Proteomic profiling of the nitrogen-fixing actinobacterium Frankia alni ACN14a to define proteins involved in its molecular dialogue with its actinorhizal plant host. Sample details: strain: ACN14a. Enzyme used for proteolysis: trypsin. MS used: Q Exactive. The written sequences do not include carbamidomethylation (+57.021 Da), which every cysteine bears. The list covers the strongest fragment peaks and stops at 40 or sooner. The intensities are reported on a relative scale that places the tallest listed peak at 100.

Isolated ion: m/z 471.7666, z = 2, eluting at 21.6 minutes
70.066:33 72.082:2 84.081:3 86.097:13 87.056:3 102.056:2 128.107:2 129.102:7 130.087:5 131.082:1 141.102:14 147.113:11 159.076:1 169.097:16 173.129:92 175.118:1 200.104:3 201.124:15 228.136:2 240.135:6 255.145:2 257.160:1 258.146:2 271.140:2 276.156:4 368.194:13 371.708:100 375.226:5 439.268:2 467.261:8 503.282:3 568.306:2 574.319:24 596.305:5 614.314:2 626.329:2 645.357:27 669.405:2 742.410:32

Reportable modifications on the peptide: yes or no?
None.

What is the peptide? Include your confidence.
SLPAAQVEK
Probability: 99%

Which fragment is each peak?
ion	m/z
y1	147.11
y2	276.16
y3	375.23
y4	503.28
y5	574.32
y6	645.36
y7	742.41
y7 2+	371.71
b2	201.12
b6	568.31
y1-H2O	129.10
y1-NH3	130.09
y2-H2O	258.15
a2	173.13
internal-PA-CO	141.10
internal-PA	169.10
internal-AQ	200.10
internal-QV	228.14
internal-PAA	240.14
internal-AAQ	271.14
internal-PAAQ	368.19
internal-PAAQV	467.26
internal-PAAQVE	596.31
immonium P	70.07
immonium V	72.08
immonium K-NH3	84.08
immonium L/I	86.10
immonium E	102.06

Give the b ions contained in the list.
b2 and b6.

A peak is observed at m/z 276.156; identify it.
Identity of m/z 276.156: y2 - the last 2 residues (EK), charge 1+.

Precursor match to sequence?
Calculated m/z: 471.7664; error: +0.5 ppm.

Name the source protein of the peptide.
DUF3105 domain-containing protein (FRAAL1258, Q0RRA1), residues 146 to 154.